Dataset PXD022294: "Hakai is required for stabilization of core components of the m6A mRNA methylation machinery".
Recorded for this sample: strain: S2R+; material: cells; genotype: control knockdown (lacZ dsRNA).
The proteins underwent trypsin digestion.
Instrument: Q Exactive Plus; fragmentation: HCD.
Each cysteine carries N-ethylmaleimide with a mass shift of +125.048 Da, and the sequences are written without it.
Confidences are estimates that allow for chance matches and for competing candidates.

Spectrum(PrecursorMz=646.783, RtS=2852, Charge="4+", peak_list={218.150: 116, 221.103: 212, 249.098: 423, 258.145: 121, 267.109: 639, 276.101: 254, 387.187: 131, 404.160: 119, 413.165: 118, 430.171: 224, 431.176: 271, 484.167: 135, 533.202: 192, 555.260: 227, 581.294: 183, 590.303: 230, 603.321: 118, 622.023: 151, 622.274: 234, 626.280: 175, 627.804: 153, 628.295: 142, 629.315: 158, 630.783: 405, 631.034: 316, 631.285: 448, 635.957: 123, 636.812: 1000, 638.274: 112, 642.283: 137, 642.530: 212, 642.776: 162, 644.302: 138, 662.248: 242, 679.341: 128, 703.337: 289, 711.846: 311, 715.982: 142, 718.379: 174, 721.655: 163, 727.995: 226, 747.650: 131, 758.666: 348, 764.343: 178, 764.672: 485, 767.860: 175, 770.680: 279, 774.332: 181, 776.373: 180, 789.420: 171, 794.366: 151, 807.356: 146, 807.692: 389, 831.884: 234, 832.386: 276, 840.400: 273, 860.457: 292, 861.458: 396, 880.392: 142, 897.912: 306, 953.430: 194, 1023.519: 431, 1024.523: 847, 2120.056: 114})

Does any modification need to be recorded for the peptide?
Yes. Modification list: oxidation on M1.

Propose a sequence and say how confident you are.
M[Oxidation]QQEEQDQEQDKEKDEFNAAK, probability 99%

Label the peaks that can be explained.
y2 = 218.150, b2 = 276.101, b3 = 404.160, b4 = 533.202, y10-H2O 2+ = 581.294, y10 2+ = 590.303, prec-CH4SO 4+ = 630.783, prec-CH4SO 4+ iso1 = 631.034, prec-CH4SO 4+ iso2 = 631.285, prec-H2O 4+ = 642.283, prec-NH3 4+ = 642.530, prec-NH3 4+ iso1 = 642.776, b5 = 662.248, y6 = 679.341, y12-NH3 2+ = 703.337, y12 2+ = 711.846, y13-NH3 2+ = 767.860, y13 2+ = 776.373, y7 = 794.366, y14-NH3 2+ = 831.884, y14-NH3 2+ iso1 = 832.386, y14 2+ = 840.400, y15 2+ = 897.912, y16-NH3 2+ = 953.430

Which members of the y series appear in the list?
y2, y6, y7, y10, y12, y13, y14 and y15.

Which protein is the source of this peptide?
FI03643p (polybromo-RA, B7FNJ0), residues 919 to 939; number of other genes with the same peptide: 1.

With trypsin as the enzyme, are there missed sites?
Yes: after K12 and K14 (2 in all).